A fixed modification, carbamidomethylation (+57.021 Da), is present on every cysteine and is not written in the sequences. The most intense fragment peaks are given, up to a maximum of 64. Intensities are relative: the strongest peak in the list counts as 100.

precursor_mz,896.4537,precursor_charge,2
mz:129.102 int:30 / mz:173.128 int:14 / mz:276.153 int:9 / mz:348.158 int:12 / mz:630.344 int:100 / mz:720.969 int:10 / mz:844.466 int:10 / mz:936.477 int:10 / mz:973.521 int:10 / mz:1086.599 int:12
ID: SIM(ox)TEQLETIPKEEK - fairly confident, 90%
Precursor error: -2.4 ppm
Share of listed intensity explained: 91%
Neutral mass: 1790.893 Da
Assignments: y5 = 630.344, y1-H2O = 129.102, a2 = 173.128, b3 = 348.158, y9 = 1086.599, y8 = 973.521, y7 = 844.466, y2 = 276.153

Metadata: The study's record names Macaca mulatta and Rattus norvegicus. Experimental condition: material: dorsolateral prefrontal cortex; time: 7 years of age; age group: young; extract: heat-stable fraction, total lysate (unenriched). The peptides result from digestion with trypsin. Note that the instrument was Q Exactive.